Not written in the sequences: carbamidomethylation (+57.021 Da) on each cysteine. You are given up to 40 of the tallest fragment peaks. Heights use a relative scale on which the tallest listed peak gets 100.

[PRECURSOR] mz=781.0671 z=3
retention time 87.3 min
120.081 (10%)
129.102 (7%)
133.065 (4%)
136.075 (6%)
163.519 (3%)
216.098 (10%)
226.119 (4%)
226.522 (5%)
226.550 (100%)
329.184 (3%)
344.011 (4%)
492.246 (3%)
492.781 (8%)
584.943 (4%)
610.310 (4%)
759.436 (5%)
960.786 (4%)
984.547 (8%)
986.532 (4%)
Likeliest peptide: SQIGMFSFTGLSTPQTQALAQK (prob. 0.60)
Fragment ions:
759.44 → y(7)
984.55 → y(9)
492.78 → y(9)(2+)
216.10 → b(2)
329.18 → b(3)
129.10 → y(1)-H2O
120.08 → immonium F

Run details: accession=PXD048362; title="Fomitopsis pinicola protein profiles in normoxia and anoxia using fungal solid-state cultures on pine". Origin (species): Fomitopsis pinicola. Digestion enzyme: trypsin. The spectra were recorded on Orbitrap Exploris 480.